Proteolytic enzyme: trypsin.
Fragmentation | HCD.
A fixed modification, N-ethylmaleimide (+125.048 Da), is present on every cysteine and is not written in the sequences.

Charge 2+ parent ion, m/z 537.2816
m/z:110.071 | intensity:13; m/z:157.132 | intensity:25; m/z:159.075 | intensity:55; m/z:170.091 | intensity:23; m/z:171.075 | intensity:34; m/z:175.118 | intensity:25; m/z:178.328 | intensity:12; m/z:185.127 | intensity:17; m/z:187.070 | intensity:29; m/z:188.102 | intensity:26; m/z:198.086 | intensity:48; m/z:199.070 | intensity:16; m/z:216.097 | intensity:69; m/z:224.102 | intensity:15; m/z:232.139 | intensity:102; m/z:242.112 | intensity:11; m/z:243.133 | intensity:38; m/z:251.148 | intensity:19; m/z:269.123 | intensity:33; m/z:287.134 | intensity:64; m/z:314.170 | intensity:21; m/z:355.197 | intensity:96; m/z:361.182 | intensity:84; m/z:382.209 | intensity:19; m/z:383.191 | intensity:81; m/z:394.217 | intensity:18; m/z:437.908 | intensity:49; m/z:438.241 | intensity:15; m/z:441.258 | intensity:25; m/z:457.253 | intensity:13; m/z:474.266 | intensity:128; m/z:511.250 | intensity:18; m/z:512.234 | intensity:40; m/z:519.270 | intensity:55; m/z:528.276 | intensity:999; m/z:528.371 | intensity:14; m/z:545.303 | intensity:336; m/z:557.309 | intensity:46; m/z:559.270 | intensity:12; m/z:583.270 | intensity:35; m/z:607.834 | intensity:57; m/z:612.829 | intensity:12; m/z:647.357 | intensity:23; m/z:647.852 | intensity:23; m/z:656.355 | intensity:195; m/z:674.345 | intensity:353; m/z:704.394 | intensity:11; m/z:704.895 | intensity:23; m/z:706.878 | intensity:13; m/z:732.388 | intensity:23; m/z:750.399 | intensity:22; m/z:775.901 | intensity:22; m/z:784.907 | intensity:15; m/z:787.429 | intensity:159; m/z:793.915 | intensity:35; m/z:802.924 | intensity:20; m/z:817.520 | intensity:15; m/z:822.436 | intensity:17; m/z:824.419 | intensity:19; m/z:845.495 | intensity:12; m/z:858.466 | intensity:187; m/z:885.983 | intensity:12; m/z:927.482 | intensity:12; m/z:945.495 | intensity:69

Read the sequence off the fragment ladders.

The neutral mass is 1072.549 Da for the 2+ precursor at m/z 537.2816.

We read the y series from the C-terminus, starting from water plus a proton (19.018):
y1 175.118: +156.100 = R
y2 232.139: +57.021 = G
y3 361.182: +129.043 = E
y4 474.266: +113.084 = L/I
y5 545.303: +71.037 = A
y6 674.345: +129.042 = E
y7 787.429: +113.084 = L/I
y8 858.466: +71.037 = A
y9 945.495: +87.029 = S
End of the y ladder to MH+: 128.06 = Q

b-ion series, N-terminus onward, starting at 1.007 (a proton):
b2 216.097: +215.090 = a gap that fits N + T, or Q + S (order open)
b3 287.134: +71.037 = A

The sequence assigned to this spectrum is QSALEALEGR, and its computed mass is 1072.551 Da. Note that the steps do not separate L from I.

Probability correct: 0.99
What each peak is: 157.132 internal AL-CO; 159.075 internal SA; 175.118 y1; 185.127 internal AL; 187.070 internal EG; 188.102 a2; 198.086 b2-H2O; 199.070 b2-NH3; 216.097 b2; 232.139 y2; 243.133 internal LE; 269.123 b3-H2O; 287.134 b3; 314.170 internal ALE; 361.182 y3; 382.209 b4-H2O; 383.191 b4-NH3; 394.217 y7 2+; 474.266 y4; 511.250 b5-H2O; 512.234 b5-NH3; 528.276 prec-H2O 2+; 545.303 y5; 583.270 b6-NH3; 674.345 y6; 787.429 y7; 824.419 b8-H2O; 858.466 y8; 927.482 y9-H2O; 945.495 y9